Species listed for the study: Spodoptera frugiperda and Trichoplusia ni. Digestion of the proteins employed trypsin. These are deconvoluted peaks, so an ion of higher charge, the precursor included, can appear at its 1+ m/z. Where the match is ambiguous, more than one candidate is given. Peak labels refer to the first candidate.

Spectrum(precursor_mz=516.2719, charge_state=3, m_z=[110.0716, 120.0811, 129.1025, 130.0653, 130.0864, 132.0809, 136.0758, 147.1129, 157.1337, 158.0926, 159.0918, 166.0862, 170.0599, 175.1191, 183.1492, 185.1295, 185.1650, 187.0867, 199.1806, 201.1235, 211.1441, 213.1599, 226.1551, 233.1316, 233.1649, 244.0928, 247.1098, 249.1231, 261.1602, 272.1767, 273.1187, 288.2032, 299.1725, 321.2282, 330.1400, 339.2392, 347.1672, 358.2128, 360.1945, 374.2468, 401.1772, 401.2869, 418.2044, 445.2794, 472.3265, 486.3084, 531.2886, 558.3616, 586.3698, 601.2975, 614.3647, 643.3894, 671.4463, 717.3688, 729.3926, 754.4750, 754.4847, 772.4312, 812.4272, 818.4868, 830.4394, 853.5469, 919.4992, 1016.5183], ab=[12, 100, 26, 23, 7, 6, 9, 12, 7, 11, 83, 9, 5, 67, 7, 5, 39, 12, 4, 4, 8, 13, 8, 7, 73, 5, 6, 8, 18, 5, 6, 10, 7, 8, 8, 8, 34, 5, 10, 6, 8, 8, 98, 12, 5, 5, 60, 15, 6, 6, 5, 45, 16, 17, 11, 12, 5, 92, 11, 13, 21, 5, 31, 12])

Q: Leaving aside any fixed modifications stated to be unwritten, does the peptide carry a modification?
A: None.

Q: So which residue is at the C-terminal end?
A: R, arginine.

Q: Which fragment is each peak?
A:
120.0811  imm(F)
157.1337  internal LA-CO
158.0926  y1-NH3
159.0918  imm(W)
175.1191  y1
183.1492  internal PL-CO
185.1295  internal LA
211.1441  internal PL
226.1551  b2
233.1649  internal LF-CO
244.0928  internal QD
261.1602  internal LF
273.1187  y2-NH3
299.1725  b5-NH3 2+
321.2282  b3-H2O
330.1400  y3-NH3
339.2392  b3
347.1672  y3
358.2128  internal PLF
401.1772  y4-NH3
418.2044  y4
486.3084  b4
531.2886  y5
586.3698  a5
601.2975  internal PLFQD
614.3647  b5
717.3688  y6
729.3926  b6
812.4272  b7-H2O
830.4394  b7
1016.5183  b8

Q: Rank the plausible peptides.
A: KPLFQDTWLAGDR
Confidence in the match: 99%

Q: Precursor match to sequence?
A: Theory gives m/z 516.2719; the error is then -0.1 ppm.

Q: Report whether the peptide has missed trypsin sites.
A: Missed cleavages: none.